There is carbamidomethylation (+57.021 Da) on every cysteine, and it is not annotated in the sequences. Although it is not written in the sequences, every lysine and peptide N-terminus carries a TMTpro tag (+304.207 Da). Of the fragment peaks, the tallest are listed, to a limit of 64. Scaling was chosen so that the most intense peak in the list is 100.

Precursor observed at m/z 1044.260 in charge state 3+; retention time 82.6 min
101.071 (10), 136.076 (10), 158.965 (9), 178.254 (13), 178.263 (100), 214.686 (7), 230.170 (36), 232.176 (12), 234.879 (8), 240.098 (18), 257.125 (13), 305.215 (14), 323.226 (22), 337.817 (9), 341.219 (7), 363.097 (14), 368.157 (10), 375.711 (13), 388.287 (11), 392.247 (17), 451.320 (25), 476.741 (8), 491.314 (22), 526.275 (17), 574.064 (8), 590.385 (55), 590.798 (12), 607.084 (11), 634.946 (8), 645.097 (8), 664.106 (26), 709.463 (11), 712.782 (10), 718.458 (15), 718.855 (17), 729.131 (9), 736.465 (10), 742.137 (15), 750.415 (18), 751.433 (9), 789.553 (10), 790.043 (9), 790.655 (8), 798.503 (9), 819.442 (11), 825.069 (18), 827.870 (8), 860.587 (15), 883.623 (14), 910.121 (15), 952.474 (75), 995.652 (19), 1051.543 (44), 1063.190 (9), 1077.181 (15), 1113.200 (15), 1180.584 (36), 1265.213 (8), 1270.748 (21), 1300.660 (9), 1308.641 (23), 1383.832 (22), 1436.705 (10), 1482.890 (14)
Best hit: SVVCSDVEQQVIVIEEEKK
Confidence: 99%
Could also be: n/a
Modified residues: only the fixed ones
Calculated mass: 3129.7413 Da
Matched intensity: 42%
Source protein: Probable ATP-dependent RNA helicase DDX46 (Ddx46, Q569Z5)
Protein positions: 587-605
Organism: Mus musculus
Annotated peaks:
952.474  b6
590.385  b3
1051.543  b7
1180.584  b8
451.320  y1
1308.641  b9
1383.832  y6
491.314  b2
1270.748  y5
750.415  b4
392.247  b1
1482.890  y7
305.215  cleaved tag
363.097  internal CSD
883.623  y2
819.442  b5-H2O
1436.705  b10
101.071  imm Q
798.503  y8++
341.219  internal QVI

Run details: Organism of origin: Mus musculus. Sample conditions: material: heart. Digestion protease: trypsin. MS2 spectra: HCD, acquired on Orbitrap Fusion Lumos.